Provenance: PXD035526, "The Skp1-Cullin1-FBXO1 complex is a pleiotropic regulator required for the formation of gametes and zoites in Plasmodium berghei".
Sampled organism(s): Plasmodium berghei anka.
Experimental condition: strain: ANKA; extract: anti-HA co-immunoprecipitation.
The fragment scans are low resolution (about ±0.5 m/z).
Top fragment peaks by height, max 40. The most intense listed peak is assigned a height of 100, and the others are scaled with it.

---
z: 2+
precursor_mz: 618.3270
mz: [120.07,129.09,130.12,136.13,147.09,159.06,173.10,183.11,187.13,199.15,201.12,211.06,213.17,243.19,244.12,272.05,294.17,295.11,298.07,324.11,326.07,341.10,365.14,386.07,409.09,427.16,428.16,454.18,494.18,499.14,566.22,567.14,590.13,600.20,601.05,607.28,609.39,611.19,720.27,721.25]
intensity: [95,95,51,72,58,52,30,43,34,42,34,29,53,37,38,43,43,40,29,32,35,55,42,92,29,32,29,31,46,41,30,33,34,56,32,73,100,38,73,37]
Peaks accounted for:
| m/z | ion |
|---|---|
| 609.39 | precursor-H2O²⁺ |
| 120.07 | immonium F |
| 386.07 | b3-NH3 |
| 607.28 | y5 |
| 720.27 | y6 |
| 147.09 | y1 |
| 494.18 | y4 |
| 272.05 | b2-NH3 |
| 294.17 | y2 |
| 365.14 | y3 |
| 499.14 | b4-NH3 |
| 721.25 | y6 13C |
Proposed peptide: QC[+57.0215]NLLIEAFK - confident
PTMs: carbamidomethylation on C2; Formula: C55H90N14O16S; Monoisotopic mass: 1234.6380 Da; Precursor error: +1.2 ppm; Cleavages seen: 6 of 9; Source protein: cGMP-dependent protein kinase (PKG, A0A509AKL0); Neutral mass: 1234.639 Da